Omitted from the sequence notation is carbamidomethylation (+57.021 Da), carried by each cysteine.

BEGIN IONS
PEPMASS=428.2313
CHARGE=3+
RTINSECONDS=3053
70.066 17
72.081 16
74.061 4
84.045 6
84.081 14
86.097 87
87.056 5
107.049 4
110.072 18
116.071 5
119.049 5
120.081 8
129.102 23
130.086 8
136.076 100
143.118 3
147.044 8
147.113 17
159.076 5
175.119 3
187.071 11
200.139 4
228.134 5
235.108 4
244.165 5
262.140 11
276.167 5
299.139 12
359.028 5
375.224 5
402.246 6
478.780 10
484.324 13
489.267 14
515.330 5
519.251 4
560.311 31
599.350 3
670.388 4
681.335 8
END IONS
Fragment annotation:
  147.113 y1
  74.061 y1^2
  375.224 y3
  681.335 b7
  129.102 y1-H2O
  130.086 y1-NH3
  72.081 imm(V)
  84.045 imm(Q-NH3)
  84.081 imm(K-NH3)
  86.097 imm(L/I)
  110.072 imm(H)
First choice: SVDGGHKVQDIK [85%]
Mods: none | Elemental formula: C54H91N17O19 | Error: +3.4 ppm | Matched intensity: 39% | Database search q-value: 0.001 | Measured neutral mass: 1281.672 Da

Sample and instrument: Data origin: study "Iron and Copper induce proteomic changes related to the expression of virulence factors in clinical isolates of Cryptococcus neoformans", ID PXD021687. Origin (species): Cryptococcus neoformans VNI. Cells were broken by bead beating in lysis buffer and the cytoplasmic extract was cleaned on a concentrator gel. Proteins were reduced, alkylated and digested in-gel with trypsin. Label-free nanoLC-MS/MS was run on an EASY-nLC1000 with a Q Exactive HF. The sample: strain: clinical isolate 2807 (VNI); material: cytoplasmic protein extract of yeast cells; medium: minimal medium. Digestion was done with trypsin. These spectra were measured on Q Exactive HF.